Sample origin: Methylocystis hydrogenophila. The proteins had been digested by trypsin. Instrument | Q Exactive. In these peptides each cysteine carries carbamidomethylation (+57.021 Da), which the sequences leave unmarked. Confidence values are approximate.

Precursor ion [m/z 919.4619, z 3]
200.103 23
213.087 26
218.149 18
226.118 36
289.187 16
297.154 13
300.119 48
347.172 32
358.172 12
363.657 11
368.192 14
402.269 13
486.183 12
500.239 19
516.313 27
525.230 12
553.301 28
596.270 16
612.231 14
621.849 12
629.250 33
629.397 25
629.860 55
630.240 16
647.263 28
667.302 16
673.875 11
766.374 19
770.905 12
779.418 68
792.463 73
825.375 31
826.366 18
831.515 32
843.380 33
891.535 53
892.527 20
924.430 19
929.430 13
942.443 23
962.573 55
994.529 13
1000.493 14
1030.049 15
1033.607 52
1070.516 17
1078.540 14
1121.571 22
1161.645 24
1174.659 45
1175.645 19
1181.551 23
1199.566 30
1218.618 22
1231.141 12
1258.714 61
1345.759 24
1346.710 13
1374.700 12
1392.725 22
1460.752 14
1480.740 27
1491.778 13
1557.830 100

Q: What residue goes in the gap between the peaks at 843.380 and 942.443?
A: gap=99.063; residue=valine (V); residue mass=99.068

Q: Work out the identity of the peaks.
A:
int QA: 200.103
b2-NH3: 213.087
y2: 218.149
int PQ: 226.118
y3: 289.187
int PQA: 297.154
b3-NH3: 300.119
int PQAA: 368.192
y4: 402.269
b5-NH3: 486.183
y5: 516.313
int PDSPQ: 525.230
int PVVGAE: 553.301
int PDSPQA: 596.270
b7-H2O: 629.250
y6: 629.397
y12++: 629.860
b7-NH3: 630.240
b7: 647.263
y15-NH3++: 770.905
y15++: 779.418
y7: 792.463
b9-H2O: 825.375
b9-NH3: 826.366
b9: 843.380
y8: 891.535
b10-H2O: 924.430
b10: 942.443
y9: 962.573
y10: 1033.607
b12: 1070.516
y11: 1161.645
b13-H2O: 1181.551
b13: 1199.566
y12: 1258.714
y13: 1345.759
y14: 1460.752
y15: 1557.830

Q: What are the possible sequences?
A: QTSDAGSPVVGAEPDSPQAAVYLNLAAK (confident)

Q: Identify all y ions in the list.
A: y2, y3, y4, y5, y6, y7, y8, y9, y10, y11, y12, y13, y14 and y15.

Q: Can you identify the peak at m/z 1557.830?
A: Peak m/z 1557.830 -> y15: the last 15 residues (PDSPQAAVYLNLAAK), charge 1+.

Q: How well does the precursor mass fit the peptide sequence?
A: The error is -0.9 ppm relative to the theoretical m/z of 919.4628.

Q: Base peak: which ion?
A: The peak at m/z 1557.830 is the ion y15, which here means the last 15 residues (PDSPQAAVYLNLAAK), charge 1+.